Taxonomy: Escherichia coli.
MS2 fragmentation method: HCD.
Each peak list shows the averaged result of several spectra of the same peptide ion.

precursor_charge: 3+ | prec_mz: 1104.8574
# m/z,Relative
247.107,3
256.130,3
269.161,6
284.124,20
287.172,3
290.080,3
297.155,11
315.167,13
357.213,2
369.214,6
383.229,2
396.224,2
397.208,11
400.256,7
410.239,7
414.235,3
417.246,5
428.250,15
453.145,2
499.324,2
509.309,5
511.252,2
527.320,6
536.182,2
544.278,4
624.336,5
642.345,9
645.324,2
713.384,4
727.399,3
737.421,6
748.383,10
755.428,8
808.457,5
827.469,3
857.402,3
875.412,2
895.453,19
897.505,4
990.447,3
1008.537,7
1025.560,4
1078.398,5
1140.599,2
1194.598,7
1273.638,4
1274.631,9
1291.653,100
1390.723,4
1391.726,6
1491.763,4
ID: AGSVIVDLAAQN[+0.9840]GGN[+0.9840]C[+57.0215]EYTVPGEIFTTENGVK
Chance of being right: 0.99
PTMs: deamidation on N12, deamidation on N15 and carbamidomethylation on C16; Calculated monoisotopic mass: 3311.5504 Da; From protein: NAD(P) transhydrogenase subunit alpha (pntA, P07001); Order not shown by the fragments: A1-V4, G13-Y18, G22-E23, T26-E28, N29-K32
Peaks accounted for: 417.246 -> y4, 748.383 -> y7, 895.453 -> y8, 1008.537 -> y9, 1194.598 -> y11, 1291.653 -> y12, 1390.723 -> y13, 1491.763 -> y14, 315.167 -> b4, 428.250 -> b5, 527.320 -> b6, 642.345 -> b7, 755.428 -> b8, 897.505 -> b10, 1025.560 -> b11, 1140.599 -> b12, 1273.638 -> y12-H2O, 1274.631 -> y12-NH3, 297.155 -> b4-H2O, 410.239 -> b5-H2O, 509.309 -> b6-H2O, 624.336 -> b7-H2O, 737.421 -> b8-H2O, 808.457 -> b9-H2O, 287.172 -> a4, 400.256 -> a5, 499.324 -> a6, 284.124 -> internal PGE, 290.080 -> internal C[+57.0215]E, 357.213 -> internal GSVI, 397.208 -> internal PGEI, 453.145 -> internal C[+57.0215]EY, 544.278 -> internal PGEIF, 645.324 -> internal PGEIFT